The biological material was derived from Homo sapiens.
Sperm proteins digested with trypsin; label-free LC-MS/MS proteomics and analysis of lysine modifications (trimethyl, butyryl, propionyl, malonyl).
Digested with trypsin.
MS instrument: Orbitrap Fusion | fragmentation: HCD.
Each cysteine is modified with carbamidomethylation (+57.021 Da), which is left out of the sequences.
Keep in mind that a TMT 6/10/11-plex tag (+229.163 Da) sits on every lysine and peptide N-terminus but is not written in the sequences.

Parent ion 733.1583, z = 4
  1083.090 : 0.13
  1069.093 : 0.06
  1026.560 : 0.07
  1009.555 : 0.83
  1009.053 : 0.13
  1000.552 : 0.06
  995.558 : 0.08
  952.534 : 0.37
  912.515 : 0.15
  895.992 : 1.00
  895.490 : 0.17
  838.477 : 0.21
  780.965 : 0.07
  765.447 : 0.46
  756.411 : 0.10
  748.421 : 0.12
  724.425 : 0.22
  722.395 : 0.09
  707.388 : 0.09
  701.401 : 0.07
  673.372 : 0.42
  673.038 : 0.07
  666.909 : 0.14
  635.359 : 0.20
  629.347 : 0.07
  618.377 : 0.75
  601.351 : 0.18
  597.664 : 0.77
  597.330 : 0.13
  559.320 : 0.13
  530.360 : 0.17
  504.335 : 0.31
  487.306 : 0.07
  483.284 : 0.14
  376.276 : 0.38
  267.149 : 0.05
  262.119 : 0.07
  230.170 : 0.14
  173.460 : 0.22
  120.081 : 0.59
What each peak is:
  895.992 b10 2+
  1009.555 b12 2+
  597.664 b10 3+
  618.377 y3
  120.081 imm(F)
  765.447 y4
  673.372 b12 3+
  376.276 y1
  952.534 b11 2+
  504.335 y2
  724.425 b7 2+
  838.477 b9 2+
  635.359 b11 3+
  601.351 y3-NH3
  895.490 y5-NH3
  530.360 b3 2+
  912.515 y5
  230.170 cleaved tag
  483.284 b7 3+
  666.909 b6 2+
  559.320 b9 3+
  1083.090 b13 2+
  748.421 y4-NH3
  722.395 b13 3+
  780.965 b8 2+
  1026.560 y6
  262.119 internal NF
  487.306 y2-NH3
  1000.552 b12-H2O 2+
Candidates:
1. KKDASDDLDDLNFFNQK | very strong
Modified residues: only the fixed ones; Formula: C119[13C]16H213N27[15N]4O40; Monoisotopic mass: 2928.6004 Da; Error: +1.3 ppm; Share of listed intensity explained: 89%; Bonds covered: 12 of 16; Residues whose order the peaks leave open: K1-D3, A4-D6